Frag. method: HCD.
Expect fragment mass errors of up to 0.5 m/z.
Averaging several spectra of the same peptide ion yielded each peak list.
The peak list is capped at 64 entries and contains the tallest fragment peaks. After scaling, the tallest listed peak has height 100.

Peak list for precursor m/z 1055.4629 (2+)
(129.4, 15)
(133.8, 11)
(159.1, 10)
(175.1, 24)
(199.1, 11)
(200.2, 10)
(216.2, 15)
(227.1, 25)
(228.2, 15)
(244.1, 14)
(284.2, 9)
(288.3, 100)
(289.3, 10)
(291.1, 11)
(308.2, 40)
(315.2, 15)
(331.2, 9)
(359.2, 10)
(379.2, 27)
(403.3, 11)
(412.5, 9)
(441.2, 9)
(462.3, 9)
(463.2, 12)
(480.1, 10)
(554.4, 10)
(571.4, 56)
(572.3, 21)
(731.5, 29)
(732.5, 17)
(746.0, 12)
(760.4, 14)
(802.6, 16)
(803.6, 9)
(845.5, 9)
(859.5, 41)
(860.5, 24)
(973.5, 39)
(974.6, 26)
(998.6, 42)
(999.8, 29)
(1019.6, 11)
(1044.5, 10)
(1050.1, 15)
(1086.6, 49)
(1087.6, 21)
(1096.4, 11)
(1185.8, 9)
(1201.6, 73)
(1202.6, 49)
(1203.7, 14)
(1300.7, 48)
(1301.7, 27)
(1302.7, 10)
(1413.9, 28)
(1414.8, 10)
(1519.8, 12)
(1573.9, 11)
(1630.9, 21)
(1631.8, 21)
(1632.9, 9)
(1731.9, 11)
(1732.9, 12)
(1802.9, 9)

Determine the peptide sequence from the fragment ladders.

The precursor at m/z 1055.4629 with charge 2+ has a neutral mass of 2108.911 Da.

y ladder from the C-terminus, baseline water + proton = 19.018:
y1 175.1: +156.1 = R
y2 288.3: +113.2 = L/I
y3 403.3: +115.0 = D
y5 571.4: +168.1 = a gap that could be A + P
y? 731.5: +160.1 = a gap that could be C + G
y? 802.6: +71.1 = A
y? 859.5: +56.9 = G
y? 973.5: +114.0 = N
y? 1086.6: +113.1 = L/I
y? 1201.6: +115.0 = D
y? 1300.7: +99.1 = V
y? 1413.9: +113.2 = L/I
y? 1573.9: +160.0 = a gap that could be C + G
y? 1630.9: +57.0 = G
y? 1731.9: +101.0 = T
y? 1802.9: +71.0 = A
MH+ exceeds the last y ion by 307.0, corresponding to an unassigned stretch

b-ion series, N-terminus onward, starting at 1.007 (a proton):
b? 308.2: +307.2 = an unassigned stretch
b? 379.2: +71.0 = A
b? 480.1: +100.9 = T

So far the sequence reads [307.2 Da]ATG[160.0 Da]LVDLNGA[160.1 Da][168.1 Da]DLR, with masses in place of the unread parts. Read L as L or I.

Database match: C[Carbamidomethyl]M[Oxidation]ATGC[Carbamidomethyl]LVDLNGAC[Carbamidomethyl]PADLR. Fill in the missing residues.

The gap of 307.2 is C[Carbamidomethyl]M[Oxidation], calculated 307.066.
The gap of 160.0 is C[Carbamidomethyl], calculated 160.031.
The gap of 160.1 is C[Carbamidomethyl], calculated 160.031.
The gap of 168.1 is PA, calculated 168.090.
The whole peptide comes to 2108.911 Da, against 2108.911 measured.

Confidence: 99%
Peak annotations: 175.1 (y1), 288.3 (y2), 403.3 (y3), 571.4 (y5), 731.5 (y6), 802.6 (y7), 859.5 (y8), 973.5 (y9), 1086.6 (y10), 1201.6 (y11), 1300.7 (y12), 1413.9 (y13), 1573.9 (y14), 1630.9 (y15), 1731.9 (y16), 1802.9 (y17), 308.2 (b2), 379.2 (b3), 480.1 (b4), 554.4 (y5-NH3), 291.1 (b2-NH3), 462.3 (b4-H2O), 463.2 (b4-NH3), 572.3 (y5 13C), 732.5 (y6 13C), 803.6 (y7 13C), 860.5 (y8 13C), 974.6 (y9 13C), 1087.6 (y10 13C), 1202.6 (y11 13C), 1301.7 (y12 13C), 1414.8 (y13 13C), 1631.8 (y15 13C), 1732.9 (y16 13C)